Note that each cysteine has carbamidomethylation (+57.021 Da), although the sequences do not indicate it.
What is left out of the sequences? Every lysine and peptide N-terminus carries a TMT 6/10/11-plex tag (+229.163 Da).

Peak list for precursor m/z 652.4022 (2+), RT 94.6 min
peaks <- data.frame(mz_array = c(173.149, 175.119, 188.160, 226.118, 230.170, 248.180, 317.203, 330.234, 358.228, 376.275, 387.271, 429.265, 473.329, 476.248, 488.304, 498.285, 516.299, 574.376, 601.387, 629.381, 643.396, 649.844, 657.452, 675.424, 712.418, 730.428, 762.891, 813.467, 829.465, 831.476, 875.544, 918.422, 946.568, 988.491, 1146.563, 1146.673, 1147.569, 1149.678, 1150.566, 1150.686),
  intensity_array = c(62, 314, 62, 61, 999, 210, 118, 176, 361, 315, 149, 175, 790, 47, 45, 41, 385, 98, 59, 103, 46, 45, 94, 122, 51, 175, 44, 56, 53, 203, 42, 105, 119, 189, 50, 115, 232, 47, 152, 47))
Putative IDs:
- QASITTPK: 99%
Modified residues: only the fixed ones
Chemical formula: C52[13C]8H104N12[15N]2O17
Theoretical neutral mass: 1302.7913 Da
Explained intensity: 67%
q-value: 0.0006
From protein: Ubiquitin carboxyl-terminal hydrolase 16 (USP16, Q9Y5T5)
Position in protein: 141-148
Protein's organism: Homo sapiens
Order not shown by the fragments: none
What each peak is:
376.275 y1
473.329 y2
574.376 y3
675.424 y4
875.544 y6
946.568 y7
358.228 b1
429.265 b2
516.299 b3
629.381 b4
730.428 b5
831.476 b6
498.285 b3-H2O
712.418 b5-H2O
813.467 b6-H2O
330.234 a1
488.304 a3
601.387 a4
643.396 parent-H2O²⁺
230.170 intact tag

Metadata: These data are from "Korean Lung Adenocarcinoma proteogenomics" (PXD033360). Sample organism: Homo sapiens. Sample details: material: lung tissue; clinical group: never-smoker lung adenocarcinoma without EGFR or ALK alteration; extract: tryptic peptides, high-pH reversed-phase fraction, global proteome; fraction: 3. Protease: trypsin. MS2 spectra: HCD, acquired on Q Exactive.